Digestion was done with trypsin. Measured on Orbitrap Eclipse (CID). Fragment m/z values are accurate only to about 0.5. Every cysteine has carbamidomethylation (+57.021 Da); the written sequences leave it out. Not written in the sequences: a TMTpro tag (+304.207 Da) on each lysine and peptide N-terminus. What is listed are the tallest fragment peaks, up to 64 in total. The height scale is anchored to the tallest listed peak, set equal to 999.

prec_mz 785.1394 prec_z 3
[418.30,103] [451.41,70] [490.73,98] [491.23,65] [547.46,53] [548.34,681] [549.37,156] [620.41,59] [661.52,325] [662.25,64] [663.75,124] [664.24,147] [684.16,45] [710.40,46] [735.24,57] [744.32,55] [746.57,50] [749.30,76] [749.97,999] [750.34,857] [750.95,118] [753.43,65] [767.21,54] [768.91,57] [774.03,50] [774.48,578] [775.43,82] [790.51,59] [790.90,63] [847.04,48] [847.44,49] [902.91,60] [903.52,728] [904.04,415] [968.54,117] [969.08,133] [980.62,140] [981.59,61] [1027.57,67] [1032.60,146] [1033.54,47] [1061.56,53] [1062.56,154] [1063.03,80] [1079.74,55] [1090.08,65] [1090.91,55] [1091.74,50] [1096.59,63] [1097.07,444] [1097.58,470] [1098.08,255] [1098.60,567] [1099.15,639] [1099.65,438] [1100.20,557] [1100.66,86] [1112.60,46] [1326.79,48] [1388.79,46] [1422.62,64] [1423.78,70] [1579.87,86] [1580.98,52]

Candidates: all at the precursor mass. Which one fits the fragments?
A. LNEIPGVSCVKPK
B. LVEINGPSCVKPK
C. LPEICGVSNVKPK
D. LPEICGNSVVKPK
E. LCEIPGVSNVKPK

Choose A, LNEIPGVSCVKPK.

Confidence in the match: 0.99
Annotation: 418.30: b1, 451.41: y1, 490.73: y3(2+), 548.34: y2, 549.37: y2 13C, 620.41: y5(2+), 661.52: b3, 664.24: y6(2+), 774.48: b4, 775.43: b4 13C, 790.51: y9(2+), 847.04: y10(2+), 903.52: b11(2+), 968.54: y12(2+), 980.62: y3, 981.59: y3 13C, 1027.57: b7, 1079.74: y4, 1096.59: b8-H2O, 1326.79: y6, 1579.87: y9, 1580.98: y9 13C